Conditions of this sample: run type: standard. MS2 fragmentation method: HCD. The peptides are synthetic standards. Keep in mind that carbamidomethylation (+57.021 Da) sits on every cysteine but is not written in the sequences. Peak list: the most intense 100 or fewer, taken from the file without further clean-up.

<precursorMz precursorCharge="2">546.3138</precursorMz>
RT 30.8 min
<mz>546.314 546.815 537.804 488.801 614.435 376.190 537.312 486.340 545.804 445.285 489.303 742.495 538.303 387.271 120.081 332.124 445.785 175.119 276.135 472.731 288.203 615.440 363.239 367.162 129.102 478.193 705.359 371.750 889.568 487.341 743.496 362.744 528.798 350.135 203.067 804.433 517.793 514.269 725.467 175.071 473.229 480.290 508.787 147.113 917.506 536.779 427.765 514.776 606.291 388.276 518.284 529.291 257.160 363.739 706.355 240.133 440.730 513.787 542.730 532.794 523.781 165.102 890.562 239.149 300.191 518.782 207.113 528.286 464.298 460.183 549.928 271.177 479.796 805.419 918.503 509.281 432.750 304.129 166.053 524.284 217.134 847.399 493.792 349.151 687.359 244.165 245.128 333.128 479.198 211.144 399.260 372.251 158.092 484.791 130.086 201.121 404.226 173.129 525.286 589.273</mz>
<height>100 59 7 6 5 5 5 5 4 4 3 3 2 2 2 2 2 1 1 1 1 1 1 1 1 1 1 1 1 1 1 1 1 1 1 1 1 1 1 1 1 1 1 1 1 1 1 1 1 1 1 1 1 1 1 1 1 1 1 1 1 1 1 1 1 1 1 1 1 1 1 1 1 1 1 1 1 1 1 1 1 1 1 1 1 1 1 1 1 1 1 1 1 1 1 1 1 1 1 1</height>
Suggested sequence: DSFQKVVLR
Probability: 0.99
Modifications: none
Chemical formula: C49H82N14O14
Precursor mass error: -0.4 ppm
Observed mass: 1090.613 Da
Order taken from the database: none
Ions assigned:
175.119	y1
288.203	y2
387.271	y3
486.340	y4
614.435	y5
742.495	y6
371.750	y6^2+
889.568	y7
445.285	y7^2+
488.801	y8^2+
203.067	b2
350.135	b3
478.193	b4
606.291	b5
705.359	b6
804.433	b7
917.506	b8
158.092	y1-NH3
271.177	y2-NH3
725.467	y6-NH3
363.239	y6-NH3^2+
479.796	y8-H2O^2+
480.290	y8-NH3^2+
332.124	b3-H2O
460.183	b4-H2O
175.071	a2
537.312	p-H2O^2+
537.804	p-NH3^2+
546.314	p^2+
257.160	int. QK
276.135	int. FQ
120.081	immonium F
333.128	b3-H2O iso1
363.739	y6-NH3^2+ iso1
372.251	y6^2+ iso1
388.276	y3 iso1
445.785	y7^2+ iso1
479.198	b4 iso1
487.341	y4 iso1
489.303	y8^2+ iso1
538.303	p-NH3^2+ iso1
546.815	p^2+ iso1
615.440	y5 iso1
743.496	y6 iso1
918.503	b8 iso1